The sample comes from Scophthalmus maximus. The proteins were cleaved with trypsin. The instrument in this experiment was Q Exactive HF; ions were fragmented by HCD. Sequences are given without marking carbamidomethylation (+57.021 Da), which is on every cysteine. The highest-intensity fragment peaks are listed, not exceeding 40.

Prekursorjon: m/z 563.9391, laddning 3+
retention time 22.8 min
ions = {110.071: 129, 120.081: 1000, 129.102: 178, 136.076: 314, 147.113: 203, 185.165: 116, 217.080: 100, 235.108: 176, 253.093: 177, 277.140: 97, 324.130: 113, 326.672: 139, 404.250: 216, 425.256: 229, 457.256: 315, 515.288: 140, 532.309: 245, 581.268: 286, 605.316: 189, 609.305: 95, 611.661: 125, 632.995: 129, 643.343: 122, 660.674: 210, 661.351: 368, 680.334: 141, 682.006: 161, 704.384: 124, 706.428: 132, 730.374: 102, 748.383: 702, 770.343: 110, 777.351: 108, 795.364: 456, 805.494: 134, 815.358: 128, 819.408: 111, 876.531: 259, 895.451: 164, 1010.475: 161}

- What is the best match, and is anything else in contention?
  1. GEGHTVVDFSEQGSLK (prob. 98%)

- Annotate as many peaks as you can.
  {"120.081": "imm. F", "748.383": "y(7)", "795.364": "b(8)", "661.351": "y(6)", "581.268": "b(6)", "532.309": "y(5)", "404.250": "y(4)", "147.113": "y(1)", "129.102": "y(1)-H2O", "235.108": "int FS", "895.451": "y(8)", "1010.475": "y(9)", "680.334": "b(7)", "110.071": "imm. H", "643.343": "y(6)-H2O", "777.351": "b(8)-H2O", "730.374": "y(7)-H2O", "217.080": "int SE"}
Another precursor seems to contribute: DHAVVVGIYR/2 at m/z 564.81, with b(2) 253.093, b(3) 324.130, y(6) 706.428, y(7) 805.494, y(8) 876.531